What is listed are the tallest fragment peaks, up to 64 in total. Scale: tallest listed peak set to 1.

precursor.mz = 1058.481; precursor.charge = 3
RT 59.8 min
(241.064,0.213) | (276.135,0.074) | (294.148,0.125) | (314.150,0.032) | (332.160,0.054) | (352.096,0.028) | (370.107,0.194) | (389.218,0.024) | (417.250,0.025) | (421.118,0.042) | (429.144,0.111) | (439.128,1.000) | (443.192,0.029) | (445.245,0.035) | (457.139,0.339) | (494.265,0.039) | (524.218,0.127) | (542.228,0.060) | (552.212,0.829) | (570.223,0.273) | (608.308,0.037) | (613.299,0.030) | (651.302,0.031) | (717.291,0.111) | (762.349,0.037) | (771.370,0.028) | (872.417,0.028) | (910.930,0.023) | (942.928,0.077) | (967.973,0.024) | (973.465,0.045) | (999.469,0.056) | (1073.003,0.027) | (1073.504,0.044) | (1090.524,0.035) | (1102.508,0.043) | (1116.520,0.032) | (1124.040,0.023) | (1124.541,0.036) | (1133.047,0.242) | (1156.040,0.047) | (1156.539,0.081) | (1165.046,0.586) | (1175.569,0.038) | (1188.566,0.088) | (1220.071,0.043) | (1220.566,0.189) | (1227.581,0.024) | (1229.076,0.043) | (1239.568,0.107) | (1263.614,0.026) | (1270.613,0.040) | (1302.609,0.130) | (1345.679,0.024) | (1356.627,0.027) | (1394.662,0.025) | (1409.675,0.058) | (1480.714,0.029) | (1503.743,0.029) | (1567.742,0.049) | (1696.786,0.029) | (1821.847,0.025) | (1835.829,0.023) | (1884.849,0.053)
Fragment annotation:
m/z 294.148: y2+
m/z 494.265: y4+
m/z 608.308: y5+
m/z 771.370: y6+
m/z 872.417: y7+
m/z 973.465: y8+
m/z 1102.508: y9+
m/z 1239.568: y10+
m/z 1409.675: y12+
m/z 1480.714: y13+
m/z 1567.742: y14+
m/z 1696.786: y15+
m/z 1884.849: y17+
m/z 942.928: y17++
m/z 999.469: y18++
m/z 1073.003: y19++
m/z 1116.520: y20++
m/z 1165.046: y21++
m/z 1229.076: y22++
m/z 1302.609: y23++
m/z 241.064: b2+
m/z 370.107: b3+
m/z 457.139: b4+
m/z 570.223: b5+
m/z 717.291: b6+
m/z 1175.569: y10-CH4SO+
m/z 1345.679: y12-CH4SO+
m/z 1503.743: y14-CH4SO+
m/z 910.930: y17-CH4SO++
m/z 1133.047: y21-CH4SO++
m/z 1156.040: y21-H2O++
m/z 1156.539: y21-NH3++
m/z 1220.071: y22-H2O++
m/z 1220.566: y22-NH3++
m/z 1270.613: y23-CH4SO++
m/z 352.096: b3-H2O+
m/z 439.128: b4-H2O+
m/z 552.212: b5-H2O+
m/z 429.144: a4+
m/z 542.228: a5+
m/z 276.135: int FQ
m/z 314.150: int PSF-H2O
m/z 332.160: int PSF
m/z 389.218: int LFQ
m/z 445.245: int PSFL
m/z 1073.504: y19++ isotope
First choice: C(pyrocam)PESLFQPSFLGMESAGIHETTYNSIM(ox)K
Match probability: 0.75
Observed mass: 3172.421 Da

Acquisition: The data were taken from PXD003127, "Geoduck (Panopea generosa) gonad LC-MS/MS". Sample details: organism: Panopea generosa; material: gonad. Proteolysis was carried out with trypsin. For these measurements the instrument was Q Exactive and fragmentation was done by HCD.